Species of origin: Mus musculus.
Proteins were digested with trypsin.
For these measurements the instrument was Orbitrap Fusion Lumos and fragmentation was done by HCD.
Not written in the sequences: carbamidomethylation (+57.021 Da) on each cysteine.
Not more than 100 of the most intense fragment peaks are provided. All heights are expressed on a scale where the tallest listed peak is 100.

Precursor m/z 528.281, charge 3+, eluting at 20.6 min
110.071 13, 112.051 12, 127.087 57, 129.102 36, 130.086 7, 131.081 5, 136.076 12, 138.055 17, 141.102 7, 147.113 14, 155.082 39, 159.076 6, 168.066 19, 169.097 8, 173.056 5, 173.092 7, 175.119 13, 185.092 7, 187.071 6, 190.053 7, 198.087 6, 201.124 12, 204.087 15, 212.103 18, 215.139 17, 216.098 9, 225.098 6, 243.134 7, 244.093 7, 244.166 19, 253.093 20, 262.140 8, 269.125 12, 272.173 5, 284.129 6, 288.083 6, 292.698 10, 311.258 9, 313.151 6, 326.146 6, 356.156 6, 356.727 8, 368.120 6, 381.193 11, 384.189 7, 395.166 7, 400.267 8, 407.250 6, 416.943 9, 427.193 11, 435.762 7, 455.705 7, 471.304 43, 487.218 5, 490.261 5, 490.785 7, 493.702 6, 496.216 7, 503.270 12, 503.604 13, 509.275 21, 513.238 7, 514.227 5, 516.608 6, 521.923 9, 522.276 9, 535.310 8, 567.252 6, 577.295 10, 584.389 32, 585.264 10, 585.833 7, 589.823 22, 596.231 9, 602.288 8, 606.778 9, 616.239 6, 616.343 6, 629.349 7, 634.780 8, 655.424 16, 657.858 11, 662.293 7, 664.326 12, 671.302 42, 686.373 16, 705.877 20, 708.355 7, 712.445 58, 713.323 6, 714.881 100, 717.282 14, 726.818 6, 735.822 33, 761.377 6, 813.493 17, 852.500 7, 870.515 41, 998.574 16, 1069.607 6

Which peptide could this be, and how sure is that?
GPGGGSTAQGTGALARPK, 99%

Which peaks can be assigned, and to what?
147.113 → y1
244.166 → y2
400.267 → y3
471.304 → y4
584.389 → y5
292.698 → y5 2+
655.424 → y6
712.445 → y7
356.727 → y7 2+
813.493 → y8
407.250 → y8 2+
870.515 → y9
435.762 → y9 2+
998.574 → y10
1069.607 → y11
535.310 → y11 2+
585.833 → y12 2+
629.349 → y13 2+
657.858 → y14 2+
686.373 → y15 2+
714.881 → y16 2+
509.275 → y17 3+
155.082 → b2
212.103 → b3
269.125 → b4
326.146 → b5
514.227 → b7
585.264 → b8
713.323 → b9
129.102 → y1-H2O
130.086 → y1-NH3
852.500 → y9-H2O
490.785 → y10-H2O 2+
705.877 → y16-H2O 2+
395.166 → b6-H2O
496.216 → b7-H2O
567.252 → b8-H2O
127.087 → a2
522.276 → precursor-H2O 3+
131.081 → internal GT-CO
159.076 → internal GT
173.092 → internal TA
198.087 → internal GTG-H2O
216.098 → internal GTG
356.156 → internal PGGGS